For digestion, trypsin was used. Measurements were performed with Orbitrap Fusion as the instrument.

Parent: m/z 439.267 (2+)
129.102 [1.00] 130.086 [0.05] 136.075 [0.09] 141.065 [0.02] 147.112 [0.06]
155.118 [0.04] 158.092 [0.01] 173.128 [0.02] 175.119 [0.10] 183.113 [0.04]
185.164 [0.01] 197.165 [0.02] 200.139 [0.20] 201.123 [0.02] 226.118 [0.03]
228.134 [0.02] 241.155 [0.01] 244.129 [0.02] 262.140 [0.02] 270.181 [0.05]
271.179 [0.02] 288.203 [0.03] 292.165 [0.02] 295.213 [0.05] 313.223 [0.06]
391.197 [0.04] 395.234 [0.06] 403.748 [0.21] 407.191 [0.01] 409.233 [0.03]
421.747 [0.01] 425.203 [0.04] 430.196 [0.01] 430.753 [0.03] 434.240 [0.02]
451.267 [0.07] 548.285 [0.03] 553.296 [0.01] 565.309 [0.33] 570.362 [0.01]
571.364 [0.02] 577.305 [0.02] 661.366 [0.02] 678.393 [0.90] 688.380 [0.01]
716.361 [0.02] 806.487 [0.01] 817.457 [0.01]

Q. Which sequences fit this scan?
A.
  AKLNYLR	confident, 99%

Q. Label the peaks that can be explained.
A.
175.119: y_1
288.203: y_2
451.267: y_3
565.309: y_4
678.393: y_5
806.487: y_6
403.748: y_6(2+)
200.139: b_2
313.223: b_3
158.092: y_1-NH3
271.179: y_2-NH3
434.240: y_3-NH3
548.285: y_4-NH3
661.366: y_5-NH3
395.234: y_6-NH3(2+)
183.113: b_2-NH3
295.213: b_3-H2O
430.753: p-NH3(2+)
228.134: internal-LN
391.197: internal-LNY
136.075: imm(Y)

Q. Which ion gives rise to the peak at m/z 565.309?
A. m/z: 565.309 | Ion: y_4 | Description: the last 4 residues (NYLR), charge 1+

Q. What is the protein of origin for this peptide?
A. Large ribosomal subunit protein bL19 (rplS, A0A3E2VFS1, Enterocloster citroniae), residues 95 to 101 (other genes whose proteins hold it: 2).

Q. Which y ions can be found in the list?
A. y1, y2, y3, y4, y5 and y6.

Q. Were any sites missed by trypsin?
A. It contains 1, located after K2.